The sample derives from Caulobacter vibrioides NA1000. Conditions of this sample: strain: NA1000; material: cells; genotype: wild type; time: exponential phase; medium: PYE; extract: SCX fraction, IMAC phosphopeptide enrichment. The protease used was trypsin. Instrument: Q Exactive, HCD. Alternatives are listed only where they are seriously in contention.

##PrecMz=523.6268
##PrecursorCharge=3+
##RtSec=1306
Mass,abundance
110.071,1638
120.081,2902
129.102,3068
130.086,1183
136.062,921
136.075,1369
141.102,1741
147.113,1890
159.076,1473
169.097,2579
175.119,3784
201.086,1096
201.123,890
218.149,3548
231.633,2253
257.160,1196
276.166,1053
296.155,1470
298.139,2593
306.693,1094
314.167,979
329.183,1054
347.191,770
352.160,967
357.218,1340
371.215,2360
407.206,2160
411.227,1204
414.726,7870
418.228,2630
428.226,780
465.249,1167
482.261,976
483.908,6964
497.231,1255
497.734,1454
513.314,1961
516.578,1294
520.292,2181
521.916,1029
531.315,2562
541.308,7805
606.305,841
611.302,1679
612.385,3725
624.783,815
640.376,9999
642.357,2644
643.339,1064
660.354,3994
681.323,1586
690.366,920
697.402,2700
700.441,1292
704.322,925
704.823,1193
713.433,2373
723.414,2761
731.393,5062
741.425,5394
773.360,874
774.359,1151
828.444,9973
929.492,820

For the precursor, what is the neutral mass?
The value is 1567.859 Da, the product of (m/z − 1.00728) and 3.

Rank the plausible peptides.
#1 VRDGLVTPAELAEAK	99%

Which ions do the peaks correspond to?
640.38 b6, 828.44 y8, 414.73 y8^2, 541.31 b5, 741.43 b7, 731.39 y7, 660.35 y6, 612.39 a6, 218.15 y2, 129.10 y1-H2O, 120.08 b2-NH3^2, 723.41 b7-H2O, 418.23 y4, 298.14 PAE internal, 169.10 PA internal, 531.32 y5, 713.43 a7, 371.22 b7^2, 513.31 a5, 147.11 y1, 141.10 PA-CO internal, 611.30 PAELAE internal, 411.23 b8-NH3^2, 130.09 y1-NH3, 465.25 y9^2, 201.09 AE internal, 329.18 y3-H2O, 482.26 PAELA internal, 201.12 y2-NH3, 929.49 y9, 428.23 b4, 347.19 y3

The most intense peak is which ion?
m/z 640.376, ion b6, the first 6 residues (VRDGLV), charge 1+.

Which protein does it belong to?
Peptidase, M16 family (CCNA_03699, A0A0H3CC94), residues 373 to 387.